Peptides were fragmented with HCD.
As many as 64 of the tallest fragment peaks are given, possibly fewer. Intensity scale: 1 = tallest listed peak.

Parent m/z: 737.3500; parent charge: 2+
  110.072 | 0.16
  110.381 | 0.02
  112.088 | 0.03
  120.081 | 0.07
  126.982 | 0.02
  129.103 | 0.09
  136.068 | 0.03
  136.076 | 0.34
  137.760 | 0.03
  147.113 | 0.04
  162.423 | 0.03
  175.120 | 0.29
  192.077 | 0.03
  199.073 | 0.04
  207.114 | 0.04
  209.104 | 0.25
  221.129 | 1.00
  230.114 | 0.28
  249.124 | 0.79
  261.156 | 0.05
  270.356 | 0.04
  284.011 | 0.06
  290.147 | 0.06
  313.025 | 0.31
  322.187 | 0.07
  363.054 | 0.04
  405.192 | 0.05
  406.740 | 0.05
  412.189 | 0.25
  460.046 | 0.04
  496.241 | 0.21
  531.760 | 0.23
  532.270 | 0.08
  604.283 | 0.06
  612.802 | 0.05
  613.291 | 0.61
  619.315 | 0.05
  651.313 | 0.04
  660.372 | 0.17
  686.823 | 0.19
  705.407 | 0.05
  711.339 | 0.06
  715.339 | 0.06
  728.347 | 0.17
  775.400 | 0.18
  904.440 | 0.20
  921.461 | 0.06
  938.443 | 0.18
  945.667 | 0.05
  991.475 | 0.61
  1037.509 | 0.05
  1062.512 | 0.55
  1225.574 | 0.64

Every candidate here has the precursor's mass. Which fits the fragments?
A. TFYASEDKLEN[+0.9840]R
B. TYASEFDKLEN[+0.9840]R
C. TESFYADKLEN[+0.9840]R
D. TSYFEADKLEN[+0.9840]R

A, peptide TFYASEDKLEN[+0.9840]R. b and y ions that find a matching peak: 15 for A, 6 for B, 6 for C and 6 for D.

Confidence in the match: 99%
Peaks accounted for: 112.088 R-NH3 immonium | 120.081 F immonium | 136.076 Y immonium | 175.120 y1 | 221.129 a2 | 249.124 b2 | 290.147 y2 | 412.189 b3 | 496.241 y8++ | 531.760 y9++ | 532.270 y4 | 604.283 y10-H2O++ | 613.291 y10++ | 660.372 y5 | 686.823 y11++ | 728.347 p-H2O++ | 775.400 y6 | 904.440 y7 | 991.475 y8 | 1062.512 y9 | 1225.574 y10